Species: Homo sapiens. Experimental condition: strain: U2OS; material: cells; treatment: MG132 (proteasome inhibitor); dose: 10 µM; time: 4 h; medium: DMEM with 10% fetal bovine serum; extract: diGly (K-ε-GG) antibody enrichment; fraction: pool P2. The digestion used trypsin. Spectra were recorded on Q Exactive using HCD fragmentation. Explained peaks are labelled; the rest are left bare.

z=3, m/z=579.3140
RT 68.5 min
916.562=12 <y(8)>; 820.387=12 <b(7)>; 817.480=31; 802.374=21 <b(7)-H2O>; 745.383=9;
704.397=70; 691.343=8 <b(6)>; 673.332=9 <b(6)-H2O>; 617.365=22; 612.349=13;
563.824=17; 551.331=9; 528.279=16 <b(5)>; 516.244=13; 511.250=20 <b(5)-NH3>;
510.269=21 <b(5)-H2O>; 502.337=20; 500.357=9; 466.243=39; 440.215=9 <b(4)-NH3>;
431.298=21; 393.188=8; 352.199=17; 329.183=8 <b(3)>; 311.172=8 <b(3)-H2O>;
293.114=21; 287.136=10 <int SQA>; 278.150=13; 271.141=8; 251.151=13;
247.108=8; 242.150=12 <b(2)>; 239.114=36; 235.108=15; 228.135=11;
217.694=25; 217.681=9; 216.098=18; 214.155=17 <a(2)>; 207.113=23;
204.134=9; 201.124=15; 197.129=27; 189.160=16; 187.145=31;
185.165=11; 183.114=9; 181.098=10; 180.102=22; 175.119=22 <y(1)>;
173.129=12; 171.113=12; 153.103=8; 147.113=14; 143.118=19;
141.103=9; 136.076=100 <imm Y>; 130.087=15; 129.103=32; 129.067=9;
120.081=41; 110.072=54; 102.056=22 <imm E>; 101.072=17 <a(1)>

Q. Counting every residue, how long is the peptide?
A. 15 residues in total.

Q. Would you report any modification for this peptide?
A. No, nothing to report.

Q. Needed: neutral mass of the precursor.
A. Take the m/z, subtract 1.00728, multiply what remains by 3, and you get 1734.920 Da.

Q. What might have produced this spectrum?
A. QISQAYEVLSDAKKR (confidence 90%)

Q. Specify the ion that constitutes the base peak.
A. The peak at m/z 136.076 belongs to imm Y, i.e. the immonium ion of tyrosine.

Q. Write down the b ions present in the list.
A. b2, b3, b5, b6 and b7.